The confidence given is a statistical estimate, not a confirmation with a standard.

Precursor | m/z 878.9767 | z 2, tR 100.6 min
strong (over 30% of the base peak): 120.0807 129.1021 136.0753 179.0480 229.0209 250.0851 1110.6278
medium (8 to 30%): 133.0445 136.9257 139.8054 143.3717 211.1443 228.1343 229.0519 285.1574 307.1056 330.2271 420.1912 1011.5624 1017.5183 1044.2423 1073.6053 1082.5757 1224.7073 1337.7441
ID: KLQPIALSC(cam)VLNIGAC(cam), fairly confident
Formula: C76H133N21O22S2; Precursor error: +0.7 ppm; Explained intensity: 35%; Backbone bonds with an ion: 6 of 15; From protein: Peptidyl-prolyl cis-trans isomerase D (PPID, Q08752); Position in protein: 267-282; Protein's organism: Homo sapiens; Observed mass: 1755.939 Da; Stretches of unproven order: K1-C9, L11-N12
Labelled peaks: {"y1": 179.0480, "y2": 250.0851, "y3": 307.1056, "y4": 420.1912, "b9": 1011.5624, "b10": 1110.6278, "b12": 1337.7441, "int(NIG)": 285.1574}

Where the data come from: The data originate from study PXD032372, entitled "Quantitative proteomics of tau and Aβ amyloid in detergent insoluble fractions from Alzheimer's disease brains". Sample species: Homo sapiens. Recorded for this sample: material: frontal cortex; clinical group: Alzheimer's disease. The digest was prepared with Lys-N. Acquisition: HCD on Orbitrap Eclipse.